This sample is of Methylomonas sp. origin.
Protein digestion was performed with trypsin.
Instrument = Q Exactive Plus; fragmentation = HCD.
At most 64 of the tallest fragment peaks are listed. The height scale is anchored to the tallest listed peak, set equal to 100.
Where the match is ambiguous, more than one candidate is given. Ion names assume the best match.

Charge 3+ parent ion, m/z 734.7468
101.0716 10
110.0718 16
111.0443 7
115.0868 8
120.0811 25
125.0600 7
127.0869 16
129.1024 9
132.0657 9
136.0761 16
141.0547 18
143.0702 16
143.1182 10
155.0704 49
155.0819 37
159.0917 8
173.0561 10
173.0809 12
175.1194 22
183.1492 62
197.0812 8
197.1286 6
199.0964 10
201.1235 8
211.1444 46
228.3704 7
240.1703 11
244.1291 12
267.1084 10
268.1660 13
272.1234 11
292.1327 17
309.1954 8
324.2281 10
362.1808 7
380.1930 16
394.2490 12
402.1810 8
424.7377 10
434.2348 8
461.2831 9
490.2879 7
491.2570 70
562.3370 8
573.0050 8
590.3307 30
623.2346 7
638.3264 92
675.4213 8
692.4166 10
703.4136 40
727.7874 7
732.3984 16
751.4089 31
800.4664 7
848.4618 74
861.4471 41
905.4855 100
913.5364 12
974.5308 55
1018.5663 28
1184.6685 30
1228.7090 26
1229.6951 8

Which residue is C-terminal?
Arginine (R).

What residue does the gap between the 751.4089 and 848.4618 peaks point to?
The spacing comes out at 97.0529. That corresponds to proline (P), residue mass 97.0528.

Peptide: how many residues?
Residues: 21.

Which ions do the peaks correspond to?
m/z 175.12: y1
m/z 434.23: y4
m/z 491.26: y5
m/z 638.33: y6
m/z 751.41: y7
m/z 848.46: y8
m/z 424.74: y8++
m/z 905.49: y9
m/z 1018.57: y10
m/z 1228.71: y12
m/z 173.06: b2
m/z 272.12: b3
m/z 732.40: b7
m/z 861.45: b8
m/z 974.53: b9
m/z 1184.67: b11
m/z 244.13: a3
m/z 127.09: GP-CO internal
m/z 155.08: GP internal
m/z 183.15: PL-CO internal
m/z 197.13: VP internal
m/z 211.14: PL internal
m/z 267.11: HE internal
m/z 268.17: IGP internal
m/z 324.23: PLL internal
m/z 362.18: LHE-H2O internal
m/z 380.19: LHE internal
m/z 590.33: PLLHE internal
m/z 703.41: PLLHEI internal
m/z 110.07: Imm-H
m/z 120.08: Imm-F

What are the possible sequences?
DGVPLLHEIPLIGPLFGGTTR
Estimated probability: 0.99